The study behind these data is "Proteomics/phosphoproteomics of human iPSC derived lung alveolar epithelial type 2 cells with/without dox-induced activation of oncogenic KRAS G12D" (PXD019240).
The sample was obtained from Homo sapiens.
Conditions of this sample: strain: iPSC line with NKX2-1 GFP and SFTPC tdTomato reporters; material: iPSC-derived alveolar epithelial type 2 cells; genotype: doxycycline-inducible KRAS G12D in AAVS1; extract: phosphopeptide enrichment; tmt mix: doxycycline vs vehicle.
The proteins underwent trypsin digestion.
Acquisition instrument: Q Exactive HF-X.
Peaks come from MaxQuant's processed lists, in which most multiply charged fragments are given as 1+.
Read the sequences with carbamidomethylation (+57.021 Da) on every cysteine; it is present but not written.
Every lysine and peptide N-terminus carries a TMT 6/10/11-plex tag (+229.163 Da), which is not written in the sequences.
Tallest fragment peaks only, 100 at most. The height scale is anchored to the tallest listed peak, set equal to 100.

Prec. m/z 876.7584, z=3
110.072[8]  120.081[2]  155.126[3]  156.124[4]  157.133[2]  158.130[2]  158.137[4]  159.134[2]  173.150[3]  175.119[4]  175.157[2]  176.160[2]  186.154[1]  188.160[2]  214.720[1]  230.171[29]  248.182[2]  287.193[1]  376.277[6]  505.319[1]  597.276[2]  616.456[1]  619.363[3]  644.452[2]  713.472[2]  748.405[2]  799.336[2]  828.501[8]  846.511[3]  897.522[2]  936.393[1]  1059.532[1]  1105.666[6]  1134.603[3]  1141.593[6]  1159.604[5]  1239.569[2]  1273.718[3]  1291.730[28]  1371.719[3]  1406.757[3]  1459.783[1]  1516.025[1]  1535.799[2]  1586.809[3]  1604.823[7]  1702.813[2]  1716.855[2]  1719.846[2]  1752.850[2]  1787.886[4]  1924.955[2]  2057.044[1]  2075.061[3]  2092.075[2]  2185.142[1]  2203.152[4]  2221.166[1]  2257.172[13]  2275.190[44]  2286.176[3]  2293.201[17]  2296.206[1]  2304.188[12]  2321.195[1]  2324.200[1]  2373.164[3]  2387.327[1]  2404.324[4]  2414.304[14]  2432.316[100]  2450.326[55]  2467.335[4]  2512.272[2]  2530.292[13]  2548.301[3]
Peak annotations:
376.277,y1 +K
505.319,y2 +E
619.363,y3 +N
748.405,y4 +E
1105.666,y5 +K
1291.730,y7 +GE
1406.757,y8 +D
1535.799,y9 +E
1702.813,y10 +S(+79.97)
287.193,b1 +G
644.452,b2 +K
1273.718,y7-18
1604.823,y10-98
1719.846,y11-98
713.472,b3-98
828.501,b4-98
1239.569,b7-98
616.456,a2
230.171,intact tag
Putative peptide: GKS(+79.97)DS(+79.97)EDGEKENEK (confidence 0.99)
Elemental formula: C92[13C]16H180N22[15N]4O44P2 | Theoretical neutral mass: 2627.2540 Da | Precursor error: -0.2 ppm | Intensity explained: 22% | Backbone bonds with an ion: 11 of 13 | Order not fixed by the main ion series: S3-D4, G8-E9